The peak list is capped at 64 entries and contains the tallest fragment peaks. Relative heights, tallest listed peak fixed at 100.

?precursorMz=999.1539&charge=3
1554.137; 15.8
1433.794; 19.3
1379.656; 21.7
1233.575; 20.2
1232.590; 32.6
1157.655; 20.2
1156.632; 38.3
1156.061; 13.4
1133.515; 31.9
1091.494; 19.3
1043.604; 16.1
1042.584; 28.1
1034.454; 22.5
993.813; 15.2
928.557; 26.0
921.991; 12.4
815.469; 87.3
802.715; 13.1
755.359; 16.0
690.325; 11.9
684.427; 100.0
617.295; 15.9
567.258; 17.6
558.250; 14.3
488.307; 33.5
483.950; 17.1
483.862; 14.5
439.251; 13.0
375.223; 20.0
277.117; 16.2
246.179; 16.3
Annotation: y2+ at 246.179, y3+ at 375.223, y4+ at 488.307, y6+ at 684.427, y7+ at 815.469, y8+ at 928.557, y9+ at 1042.584, y10+ at 1156.632, b11+ at 1133.515, b11++ at 567.258, b12+ at 1232.590, b13+ at 1379.656, b13++ at 690.325, b19++ at 1034.454, b11-H2O++ at 558.250, internal FE at 277.117, internal PVLE at 439.251
Possible sequences:
  VAETTGKDAMEVFEEAMNNIMPVLEVK (prob. 90%)
Modified residues: none; Calculated monoisotopic mass: 2994.4388 Da; Precursor mass error: +0.3 ppm; Bond coverage: 11 of 26; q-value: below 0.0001; Observed mass: 2994.440 Da

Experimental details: The sample: material: cell lysate; treatment: vehicle (DMSO); time: 4 h. Digestion protease: trypsin. Analysis was carried out on Orbitrap Fusion.